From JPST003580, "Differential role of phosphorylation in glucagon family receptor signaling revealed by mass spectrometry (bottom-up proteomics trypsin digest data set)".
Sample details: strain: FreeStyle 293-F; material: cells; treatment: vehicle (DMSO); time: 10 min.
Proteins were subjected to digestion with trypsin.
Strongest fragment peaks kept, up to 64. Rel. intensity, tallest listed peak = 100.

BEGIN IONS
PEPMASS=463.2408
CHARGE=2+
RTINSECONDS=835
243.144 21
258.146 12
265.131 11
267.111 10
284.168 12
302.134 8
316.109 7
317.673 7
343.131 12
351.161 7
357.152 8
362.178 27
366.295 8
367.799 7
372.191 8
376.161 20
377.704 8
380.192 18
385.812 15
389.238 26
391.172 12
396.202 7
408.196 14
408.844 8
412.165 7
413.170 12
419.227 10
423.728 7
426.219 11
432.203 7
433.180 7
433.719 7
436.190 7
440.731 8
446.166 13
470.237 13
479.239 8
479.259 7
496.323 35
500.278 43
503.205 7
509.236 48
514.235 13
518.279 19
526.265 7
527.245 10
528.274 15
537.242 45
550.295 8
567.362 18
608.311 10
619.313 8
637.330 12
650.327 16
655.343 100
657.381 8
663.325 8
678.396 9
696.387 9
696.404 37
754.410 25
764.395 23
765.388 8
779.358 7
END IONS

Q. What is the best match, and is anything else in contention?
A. (+57.02)-NVHELEK [probable, 85%]; else something else [unlikely, 15%]

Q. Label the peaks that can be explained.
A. y3+ 389.238; y4+ 518.279; y5+ 655.343; y6+ 754.410; y6++ 377.704; b3+ 408.196; b4+ 537.242; b5+ 650.327; b6+ 779.358; y2-H2O+ 258.146; y4-H2O+ 500.278; y5-H2O+ 637.330; b3-NH3+ 391.172; a2+ 243.144; internal HEL-H2O 362.178; internal HEL 380.192; internal VHEL 479.259; internal HELE 509.236

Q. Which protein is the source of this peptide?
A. Myosin-6 (MYH6, P13533), residues 1524 to 1530 (not unique: other genes encoding it, 2).

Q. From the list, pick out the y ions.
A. y3, y4, y5 and y6.

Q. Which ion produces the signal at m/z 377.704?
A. m/z 377.704, ion y6++, the last 6 residues (VHELEK), charge 2+.